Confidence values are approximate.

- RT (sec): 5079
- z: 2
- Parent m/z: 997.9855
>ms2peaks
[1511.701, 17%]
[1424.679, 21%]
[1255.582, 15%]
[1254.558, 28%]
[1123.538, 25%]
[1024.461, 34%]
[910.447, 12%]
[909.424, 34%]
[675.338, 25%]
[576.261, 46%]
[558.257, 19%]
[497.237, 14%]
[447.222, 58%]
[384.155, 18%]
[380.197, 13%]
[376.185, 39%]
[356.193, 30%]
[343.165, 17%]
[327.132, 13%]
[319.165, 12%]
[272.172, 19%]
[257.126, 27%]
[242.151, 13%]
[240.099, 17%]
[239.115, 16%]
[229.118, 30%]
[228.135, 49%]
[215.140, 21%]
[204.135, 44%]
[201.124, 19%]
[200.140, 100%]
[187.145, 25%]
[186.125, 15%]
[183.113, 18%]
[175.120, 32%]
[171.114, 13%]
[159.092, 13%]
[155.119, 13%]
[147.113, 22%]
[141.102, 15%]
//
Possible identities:
#1 NIQQSGLMVDSFVEAGDGK (secure, 99%)
Modifications: none
Theoretical neutral mass: 1993.9415 Da
Mass error: +7.5 ppm
Backbone bonds with an ion: 15 of 18
From protein: Chemotaxis protein CheY-like protein (cheY, Q1PXM5)
Location: 20-38
Taxon: Kuenenia stuttgartiensis
Order not fixed by the main ion series: N1-I2, G6-L7, S11-F12
Labelled peaks:
mz,ion
147.113,y(1)
204.135,y(2)
319.165,y(3)
376.185,y(4)
447.222,y(5)
576.261,y(6)
675.338,y(7)
909.424,y(9)
1024.461,y(10)
1123.538,y(11)
1254.558,y(12)
1424.679,y(14)
1511.701,y(15)
228.135,b(2)
356.193,b(3)
186.125,y(2)-H2O
558.257,y(6)-H2O
200.140,a(2)
171.114,int. GL
201.124,int. VE-CO
229.118,int. VE
242.151,int. IQ
257.126,int. QQ

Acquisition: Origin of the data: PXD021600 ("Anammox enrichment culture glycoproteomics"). Species in the dataset: Candidatus Kuenenia stuttgartensis and Candidatus Brocadia sapporoensis. Bead-beating lysis, TCA precipitation, reduction/alkylation, trypsin digestion, HLB desalting, optional ZIC glycopeptide enrichment or in-gel digestion; nanoLC C18 on Q Exactive Plus, DDA top10 (MS2 17K or 140K resolution). Sample conditions: material: enrichment culture biomass. The enzyme used for digestion was trypsin. Fragmentation was done with HCD.